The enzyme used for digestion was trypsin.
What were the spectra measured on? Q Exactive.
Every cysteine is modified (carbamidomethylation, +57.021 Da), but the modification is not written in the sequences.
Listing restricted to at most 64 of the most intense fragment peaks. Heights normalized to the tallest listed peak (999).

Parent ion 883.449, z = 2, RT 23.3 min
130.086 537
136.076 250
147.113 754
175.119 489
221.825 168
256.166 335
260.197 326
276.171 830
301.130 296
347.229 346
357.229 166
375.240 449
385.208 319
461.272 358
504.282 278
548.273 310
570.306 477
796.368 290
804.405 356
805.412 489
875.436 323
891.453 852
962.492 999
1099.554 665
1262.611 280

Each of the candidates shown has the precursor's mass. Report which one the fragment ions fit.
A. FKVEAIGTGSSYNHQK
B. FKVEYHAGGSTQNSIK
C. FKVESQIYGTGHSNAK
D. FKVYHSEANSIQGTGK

Answer: B
The b and y ions that match come to 5 for A, 13 for B, 5 for C and 5 for D.

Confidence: 0.99
Ions assigned: 130.086 [y1-NH3]; 136.076 [imm Y]; 147.113 [y1]; 260.197 [y2]; 276.171 [b2]; 301.130 [int. YH]; 347.229 [y3]; 357.229 [b3-H2O]; 375.240 [b3]; 461.272 [y4]; 504.282 [b4]; 804.405 [b6]; 875.436 [b7]; 891.453 [y9]; 962.492 [y10]; 1099.554 [y11]; 1262.611 [y12]